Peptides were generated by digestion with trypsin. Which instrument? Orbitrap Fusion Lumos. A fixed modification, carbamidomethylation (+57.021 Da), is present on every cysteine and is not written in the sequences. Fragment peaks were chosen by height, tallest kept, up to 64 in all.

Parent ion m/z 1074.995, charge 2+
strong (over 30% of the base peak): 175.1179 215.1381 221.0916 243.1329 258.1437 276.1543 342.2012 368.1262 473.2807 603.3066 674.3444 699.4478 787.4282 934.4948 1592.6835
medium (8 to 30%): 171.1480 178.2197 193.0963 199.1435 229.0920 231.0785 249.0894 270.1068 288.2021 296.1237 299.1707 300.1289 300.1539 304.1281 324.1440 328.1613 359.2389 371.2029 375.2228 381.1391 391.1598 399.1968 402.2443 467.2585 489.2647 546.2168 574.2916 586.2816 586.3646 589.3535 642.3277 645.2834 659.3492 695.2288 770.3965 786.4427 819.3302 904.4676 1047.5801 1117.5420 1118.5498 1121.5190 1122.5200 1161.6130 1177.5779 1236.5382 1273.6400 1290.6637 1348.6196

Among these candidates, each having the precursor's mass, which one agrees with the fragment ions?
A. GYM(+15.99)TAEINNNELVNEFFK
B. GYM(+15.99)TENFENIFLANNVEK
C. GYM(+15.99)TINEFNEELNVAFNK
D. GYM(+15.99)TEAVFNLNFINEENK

Answer: B
Counting the matched b and y ions gives 2 for A, 12 for B, 4 for C and 2 for D.

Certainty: secure
Fragment annotation:
a2	193.0963
b2	221.0916
y2-H2O	258.1437
y2	276.1543
int(LAN)	299.1707
int(ANN)	300.1289
b3-CH4SO	304.1281
int(NNV)	328.1613
b3	368.1262
y3	375.2228
int(ENF)	391.1598
int(ANNV)	399.1968
y4	489.2647
y5-NH3	586.2816
y5	603.3066
y6	674.3444
b6-NH3	695.2288
y7-NH3	770.3965
y7	787.4282
y8	934.4948
y9	1047.5801
y10	1161.6130
y11-NH3	1273.6400
y11	1290.6637